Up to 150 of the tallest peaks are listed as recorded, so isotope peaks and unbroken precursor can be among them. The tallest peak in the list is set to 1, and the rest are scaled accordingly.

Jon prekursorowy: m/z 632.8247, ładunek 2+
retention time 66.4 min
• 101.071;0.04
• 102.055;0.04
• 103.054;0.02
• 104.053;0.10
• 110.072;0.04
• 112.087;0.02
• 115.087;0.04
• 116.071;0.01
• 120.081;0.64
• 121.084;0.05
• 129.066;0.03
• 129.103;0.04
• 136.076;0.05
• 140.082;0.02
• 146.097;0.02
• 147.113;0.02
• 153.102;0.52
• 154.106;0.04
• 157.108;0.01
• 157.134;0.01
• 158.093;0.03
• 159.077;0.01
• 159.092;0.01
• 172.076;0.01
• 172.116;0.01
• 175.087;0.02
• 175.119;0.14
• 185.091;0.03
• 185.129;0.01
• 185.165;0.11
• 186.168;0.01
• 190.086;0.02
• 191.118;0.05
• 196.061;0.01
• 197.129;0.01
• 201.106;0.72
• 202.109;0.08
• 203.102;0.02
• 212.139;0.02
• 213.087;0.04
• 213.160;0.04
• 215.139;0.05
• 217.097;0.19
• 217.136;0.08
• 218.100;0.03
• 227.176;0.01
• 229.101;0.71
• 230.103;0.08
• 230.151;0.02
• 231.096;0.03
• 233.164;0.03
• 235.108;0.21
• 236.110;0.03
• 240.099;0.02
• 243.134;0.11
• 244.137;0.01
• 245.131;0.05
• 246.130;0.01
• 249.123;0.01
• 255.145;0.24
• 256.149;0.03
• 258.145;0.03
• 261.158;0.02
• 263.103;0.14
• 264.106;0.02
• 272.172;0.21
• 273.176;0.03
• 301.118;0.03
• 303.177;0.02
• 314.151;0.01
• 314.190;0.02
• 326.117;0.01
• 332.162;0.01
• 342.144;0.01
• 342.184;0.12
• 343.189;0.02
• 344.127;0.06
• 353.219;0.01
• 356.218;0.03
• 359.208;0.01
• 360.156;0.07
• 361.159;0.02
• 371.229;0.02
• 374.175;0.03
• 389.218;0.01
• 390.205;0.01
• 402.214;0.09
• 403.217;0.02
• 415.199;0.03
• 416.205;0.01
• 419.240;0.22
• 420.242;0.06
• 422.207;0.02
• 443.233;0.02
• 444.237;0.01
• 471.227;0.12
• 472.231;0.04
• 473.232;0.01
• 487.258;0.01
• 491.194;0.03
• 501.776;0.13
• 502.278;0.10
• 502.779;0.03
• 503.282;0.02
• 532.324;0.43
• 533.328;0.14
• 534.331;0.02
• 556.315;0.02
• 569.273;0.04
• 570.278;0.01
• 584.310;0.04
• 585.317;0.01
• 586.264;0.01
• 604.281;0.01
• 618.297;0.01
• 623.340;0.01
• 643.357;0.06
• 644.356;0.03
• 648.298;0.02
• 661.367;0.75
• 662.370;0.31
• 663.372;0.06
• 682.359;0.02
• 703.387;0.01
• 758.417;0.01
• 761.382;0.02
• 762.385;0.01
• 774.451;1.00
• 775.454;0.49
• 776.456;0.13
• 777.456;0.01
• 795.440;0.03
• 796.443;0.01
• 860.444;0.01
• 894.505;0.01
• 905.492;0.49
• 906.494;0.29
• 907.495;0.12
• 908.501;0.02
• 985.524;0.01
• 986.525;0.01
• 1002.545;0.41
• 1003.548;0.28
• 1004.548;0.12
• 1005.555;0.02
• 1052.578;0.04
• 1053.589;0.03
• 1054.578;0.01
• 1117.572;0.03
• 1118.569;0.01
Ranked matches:
- FDPMIEIFPR [confident, 99%]
Modified residues: none
Elemental formula: C60H89N13O15S
Calculated mass: 1263.6322 Da
Mass error: +2.1 ppm
Bond coverage: 9 of 9
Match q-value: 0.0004
Protein match: Innexin inx3 (Inx3, Q9VAS7)
Protein positions: 231-240
Stretches of unproven order: none
Labelled peaks: immonium E (102.055); immonium M (104.053); immonium R-NH3 (112.087); immonium F (120.081); immonium F 13C (121.084); y1-H2O (157.108); y1-NH3 (158.093); y1 (175.119); internal DP-CO (185.091); internal PM-CO (201.106); internal PM-CO 13C (202.109); internal DP (213.087); internal IE-CO (215.139); internal MI-CO (217.136); internal PM (229.101); internal PM 13C (230.103); internal IF-CO (233.164); a2 (235.108); a2 13C (236.110); internal IE (243.134); internal IE 13C (244.137); internal MI (245.131); y2-NH3 (255.145); y2-NH3 13C (256.149); internal IF (261.158); b2 (263.103); b2 13C (264.106); y2 (272.172); y2 13C (273.176); a3 (332.162); b3-H2O (342.144); internal PMI (342.184); internal PMI 13C (343.189); internal DPM (344.127); internal IEI (356.218); b3 (360.156); b3 13C (361.159); internal MIE (374.175); internal EIF (390.205); y3-NH3 (402.214); y3-NH3 13C (403.217); y3 (419.240); y3 13C (420.242); internal PMIE (471.227); internal PMIE 13C (472.231); internal PMIE 13C2 (473.232); internal MIEI (487.258); b4 (491.194); y8^2 (501.776); y8^2 13C (502.278); y8^2 13C2 (502.779); y8^2 13C3 (503.282); y4 (532.324); y4 13C (533.328); y4 13C2 (534.331); internal PMIEI (584.310); internal PMIEI 13C (585.317); b5-H2O (586.264); b5 (604.281); y5-H2O (643.357); y5-H2O 13C (644.356); y5 (661.367); y5 13C (662.370); y5 13C2 (663.372); y6 (774.451); y6 13C (775.454); y6 13C2 (776.456); y6 13C3 (777.456); y7 (905.492); y7 13C (906.494); y7 13C2 (907.495); y7 13C3 (908.501); y8-NH3 (985.524); y8-NH3 13C (986.525); y8 (1002.545); y8 13C (1003.548); y8 13C2 (1004.548); y8 13C3 (1005.555); y9 (1117.572); y9 13C (1118.569)
Probably co-isolated: IVSAVLLFGSMK, charge 2, m/z 632.87; its peaks: y1 (147.113); b2 (213.160); b4 (371.229); y4 (422.207); y5 (569.273); y6 (682.359); y7 (795.440); y10 (1052.578)

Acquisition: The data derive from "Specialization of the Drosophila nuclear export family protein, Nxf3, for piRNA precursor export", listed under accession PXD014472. Sampled organism(s): Drosophila melanogaster. Sample details: strain: w1118; material: ovary; genotype: wild type (control); time: 3-5 days old; treatment: Nxf3 immunoprecipitation; extract: anti-Nxf3 immunoprecipitate, on-bead trypsin digest. Enzyme used for proteolysis: trypsin. Which instrument and fragmentation? Q Exactive HF and HCD.